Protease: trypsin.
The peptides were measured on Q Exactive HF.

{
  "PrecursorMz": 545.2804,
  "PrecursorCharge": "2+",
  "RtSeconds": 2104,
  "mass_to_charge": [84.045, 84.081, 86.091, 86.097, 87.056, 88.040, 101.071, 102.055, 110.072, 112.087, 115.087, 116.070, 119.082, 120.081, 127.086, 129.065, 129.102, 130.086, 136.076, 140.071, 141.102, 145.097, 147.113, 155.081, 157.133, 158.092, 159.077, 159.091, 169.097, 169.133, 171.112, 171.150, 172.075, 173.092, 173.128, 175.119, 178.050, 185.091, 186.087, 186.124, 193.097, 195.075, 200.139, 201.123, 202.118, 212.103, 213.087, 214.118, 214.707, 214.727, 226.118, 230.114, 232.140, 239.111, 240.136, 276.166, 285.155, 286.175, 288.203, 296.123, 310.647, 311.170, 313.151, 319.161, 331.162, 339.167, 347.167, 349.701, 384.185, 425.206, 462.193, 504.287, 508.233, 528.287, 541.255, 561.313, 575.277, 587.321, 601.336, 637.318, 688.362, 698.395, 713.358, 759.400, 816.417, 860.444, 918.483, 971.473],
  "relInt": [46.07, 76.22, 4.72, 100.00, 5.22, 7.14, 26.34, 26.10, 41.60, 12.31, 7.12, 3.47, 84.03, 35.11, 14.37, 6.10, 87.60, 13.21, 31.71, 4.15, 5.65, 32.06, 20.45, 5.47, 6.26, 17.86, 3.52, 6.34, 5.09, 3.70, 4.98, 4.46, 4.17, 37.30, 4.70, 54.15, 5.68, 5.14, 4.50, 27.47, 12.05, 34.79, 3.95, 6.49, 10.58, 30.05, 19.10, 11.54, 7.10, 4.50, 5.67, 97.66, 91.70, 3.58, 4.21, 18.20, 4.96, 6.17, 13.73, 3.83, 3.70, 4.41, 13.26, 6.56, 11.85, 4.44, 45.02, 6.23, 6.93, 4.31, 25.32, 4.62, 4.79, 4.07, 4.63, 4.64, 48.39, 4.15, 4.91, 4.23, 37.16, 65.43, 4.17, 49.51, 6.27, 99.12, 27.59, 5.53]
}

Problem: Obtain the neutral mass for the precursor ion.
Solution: The calculation (m/z − 1.00728) × 2 returns 1088.546 Da.

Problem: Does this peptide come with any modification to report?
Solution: No, nothing to report.

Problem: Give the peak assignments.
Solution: y1 +R at 175.119 | y2 +G at 232.140 | y3 +D at 347.167 | y4 +D at 462.193 | y5 +L at 575.277 | y6 +L at 688.362 | y7 +A at 759.400 | y8 +T at 860.444 | b2 +TQ at 230.114 | b3 +T at 331.162 | y1-NH3 at 158.092 | y9-NH3 at 971.473 | b2-H2O at 212.103 | b2-NH3 at 213.087 | b3-H2O at 313.151 | b4-H2O at 384.185 | a2 at 202.118 | int TA-CO at 145.097 | int TA-H2O at 155.081 | int TA at 173.092 | int TAL at 286.175 | Q-NH3 immonium at 84.045 | L/I immonium at 86.097 | D immonium at 88.040 | Q immonium at 101.071 | R-NH3 immonium at 112.087

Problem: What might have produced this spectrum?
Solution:
* TQTALLDDGR - almost certain

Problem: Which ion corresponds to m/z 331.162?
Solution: m/z 331.162 represents b3, namely the first 3 residues (TQT), charge 1+.

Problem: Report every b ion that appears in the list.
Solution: b2 and b3.

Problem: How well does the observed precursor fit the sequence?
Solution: Calc. m/z 545.2804, error 0.0 ppm.

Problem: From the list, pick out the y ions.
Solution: y1, y2, y3, y4, y5, y6, y7 and y8.